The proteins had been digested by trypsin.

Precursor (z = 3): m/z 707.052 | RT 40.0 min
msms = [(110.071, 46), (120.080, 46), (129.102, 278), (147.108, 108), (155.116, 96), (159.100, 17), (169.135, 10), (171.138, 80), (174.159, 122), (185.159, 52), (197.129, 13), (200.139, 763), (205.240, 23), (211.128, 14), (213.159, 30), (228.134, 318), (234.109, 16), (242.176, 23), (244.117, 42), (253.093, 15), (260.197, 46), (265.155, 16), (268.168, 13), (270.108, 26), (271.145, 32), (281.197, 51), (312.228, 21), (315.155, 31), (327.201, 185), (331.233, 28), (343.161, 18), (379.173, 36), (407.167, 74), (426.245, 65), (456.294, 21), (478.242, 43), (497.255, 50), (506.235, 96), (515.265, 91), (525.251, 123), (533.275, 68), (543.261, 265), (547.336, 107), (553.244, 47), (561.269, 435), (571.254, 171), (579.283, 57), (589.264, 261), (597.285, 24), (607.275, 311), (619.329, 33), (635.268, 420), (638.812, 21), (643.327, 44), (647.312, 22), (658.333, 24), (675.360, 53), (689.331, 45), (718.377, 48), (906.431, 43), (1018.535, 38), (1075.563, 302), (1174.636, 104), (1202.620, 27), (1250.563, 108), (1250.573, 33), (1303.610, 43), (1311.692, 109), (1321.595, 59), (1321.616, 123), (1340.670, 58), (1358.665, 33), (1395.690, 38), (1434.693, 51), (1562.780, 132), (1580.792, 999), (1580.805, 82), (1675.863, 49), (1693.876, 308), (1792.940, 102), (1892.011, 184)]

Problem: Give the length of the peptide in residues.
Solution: A total of 20 residues.

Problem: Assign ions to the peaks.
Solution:
110.071  Imm-H
129.102  y1-H2O
200.139  a2
213.159  int IV
228.134  b2
253.093  int DH
260.197  y2
268.168  int LPG
270.108  int PGD
312.228  int IVV
327.201  b3
331.233  y3
407.167  int PGDH
506.235  int PGDHV
675.360  y6
1018.535  y9
1075.563  y10
1174.636  y11
1311.692  y12
1562.780  y15-H2O
1580.792  y15
1675.863  y16-H2O
1693.876  y16
1792.940  y17
1892.011  y18

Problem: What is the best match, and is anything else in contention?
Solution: NIVVLPGDHVGTEITNEAIK
Probability correct: 99%